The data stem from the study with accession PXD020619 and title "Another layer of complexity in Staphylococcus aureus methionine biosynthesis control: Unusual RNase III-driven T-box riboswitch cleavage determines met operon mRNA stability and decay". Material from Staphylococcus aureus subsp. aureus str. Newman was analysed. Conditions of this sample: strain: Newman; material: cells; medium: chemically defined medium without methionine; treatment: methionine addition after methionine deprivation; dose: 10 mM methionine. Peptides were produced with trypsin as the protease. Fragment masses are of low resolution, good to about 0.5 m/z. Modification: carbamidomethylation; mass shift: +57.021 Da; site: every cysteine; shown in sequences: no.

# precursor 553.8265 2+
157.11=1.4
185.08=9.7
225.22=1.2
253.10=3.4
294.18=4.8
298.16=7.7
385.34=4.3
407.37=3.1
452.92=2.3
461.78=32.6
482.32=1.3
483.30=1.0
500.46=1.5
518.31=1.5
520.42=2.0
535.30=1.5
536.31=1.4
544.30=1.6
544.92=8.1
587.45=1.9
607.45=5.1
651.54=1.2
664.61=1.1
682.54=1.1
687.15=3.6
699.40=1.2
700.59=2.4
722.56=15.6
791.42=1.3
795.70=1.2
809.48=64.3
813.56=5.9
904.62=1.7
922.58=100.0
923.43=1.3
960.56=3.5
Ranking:
1. AIISDSLLFK	99%
Modified residues: none
Theoretical neutral mass: 1105.6383 Da
Error: +0.1 ppm
Organism: Staphylococcus aureus
Cleavage: one end was not made by the enzyme
Residues whose order the peaks leave open: A1-I2
Fragment matches:
mz,ion
185.08,b2
294.18,y2
298.16,b3
385.34,b4
407.37,y3
452.92,y8-H2O^2
461.78,y8^2
520.42,y4
544.92,precursor-H2O^2
607.45,y5
700.59,b7
722.56,y6
809.48,y7
813.56,b8
922.58,y8
923.43,y8+i
960.56,b9